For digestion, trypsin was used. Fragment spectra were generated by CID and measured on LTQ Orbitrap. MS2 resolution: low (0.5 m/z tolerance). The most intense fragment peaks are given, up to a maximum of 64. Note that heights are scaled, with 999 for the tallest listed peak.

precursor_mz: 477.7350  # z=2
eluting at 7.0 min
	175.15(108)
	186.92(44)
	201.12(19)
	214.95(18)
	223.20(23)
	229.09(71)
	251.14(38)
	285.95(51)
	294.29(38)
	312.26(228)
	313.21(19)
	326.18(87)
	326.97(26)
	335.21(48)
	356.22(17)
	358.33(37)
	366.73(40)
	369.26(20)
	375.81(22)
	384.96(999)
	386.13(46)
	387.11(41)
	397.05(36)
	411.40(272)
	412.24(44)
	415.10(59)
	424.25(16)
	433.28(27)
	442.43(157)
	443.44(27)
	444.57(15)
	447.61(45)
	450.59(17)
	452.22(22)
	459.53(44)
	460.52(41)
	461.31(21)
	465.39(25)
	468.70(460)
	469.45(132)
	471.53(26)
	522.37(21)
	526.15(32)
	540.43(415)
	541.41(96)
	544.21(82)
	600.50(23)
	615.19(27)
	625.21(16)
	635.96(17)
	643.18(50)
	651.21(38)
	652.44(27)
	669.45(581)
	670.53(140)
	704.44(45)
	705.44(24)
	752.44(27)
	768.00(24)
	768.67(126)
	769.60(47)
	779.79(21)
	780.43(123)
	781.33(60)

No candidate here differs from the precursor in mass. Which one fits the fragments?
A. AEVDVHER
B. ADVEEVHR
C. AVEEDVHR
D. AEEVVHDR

Option B, ADVEEVHR. b and y ion matches: 8 for A, 15 for B, 8 for C and 7 for D.

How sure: 99%
Fragment annotation: 175.15 y1+ +R | 312.26 y2+ +H | 411.40 y3+ +V | 540.43 y4+ +E | 669.45 y5+ +E | 768.67 y6+ +V | 384.96 y6++ | 442.43 y7++ +D | 544.21 b5+ | 780.43 b7+ +VH | 294.29 y2-H2O+ | 522.37 y4-H2O+ | 468.70 precursor-H2O++ | 412.24 y3+ 13C | 541.41 y4+ 13C | 670.53 y5+ 13C | 769.60 y6+ 13C | 781.33 b7+ 13C